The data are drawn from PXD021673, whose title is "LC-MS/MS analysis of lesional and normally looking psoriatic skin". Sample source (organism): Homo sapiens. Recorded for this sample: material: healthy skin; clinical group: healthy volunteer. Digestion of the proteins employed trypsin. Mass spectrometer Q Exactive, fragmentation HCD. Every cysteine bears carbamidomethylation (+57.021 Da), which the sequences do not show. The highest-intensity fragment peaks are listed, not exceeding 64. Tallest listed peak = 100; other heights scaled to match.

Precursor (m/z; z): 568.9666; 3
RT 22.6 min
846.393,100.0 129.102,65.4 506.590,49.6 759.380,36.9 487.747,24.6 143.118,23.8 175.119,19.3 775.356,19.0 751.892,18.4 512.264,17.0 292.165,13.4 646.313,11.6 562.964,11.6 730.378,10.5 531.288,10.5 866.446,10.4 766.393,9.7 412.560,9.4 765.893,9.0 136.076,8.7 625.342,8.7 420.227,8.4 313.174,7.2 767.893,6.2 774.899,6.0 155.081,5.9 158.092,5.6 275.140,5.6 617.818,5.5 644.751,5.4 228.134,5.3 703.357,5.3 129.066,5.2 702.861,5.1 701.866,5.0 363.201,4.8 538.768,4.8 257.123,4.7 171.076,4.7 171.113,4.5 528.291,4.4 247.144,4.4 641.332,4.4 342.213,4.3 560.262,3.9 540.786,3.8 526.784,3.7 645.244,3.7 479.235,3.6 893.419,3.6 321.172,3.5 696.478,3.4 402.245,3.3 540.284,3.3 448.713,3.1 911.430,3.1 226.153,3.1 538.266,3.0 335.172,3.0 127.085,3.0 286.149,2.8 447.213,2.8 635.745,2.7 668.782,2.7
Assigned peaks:
* 143.118 = a2
* 158.092 = y1-NH3
* 171.113 = b2
* 175.119 = y1
* 286.149 = y3-NH3
* 313.174 = y7++
* 420.227 = b8++
* 512.264 = y16+++
* 528.291 = y6
* 540.284 = y12++
* 540.786 = b11++
* 562.964 = prec-H2O+++
* 617.818 = b13++
* 625.342 = y7
* 701.866 = b15++
* 702.861 = y15-NH3++
* 703.357 = y15-NH3++ isotope
* 730.378 = b16++
* 759.380 = y16-NH3++
* 765.893 = b17++
* 766.393 = b17++ isotope
* 767.893 = y16++
* 866.446 = y10
Peptide matches:
1. GLP(+15.99)GERGRP(+15.99)GAPGPAGAR (confidence 0.65)
2. GLP(+15.99)GERGRPGAP(+15.99)GPAGAR (confidence 0.05)
Observed mass: 1703.878 Da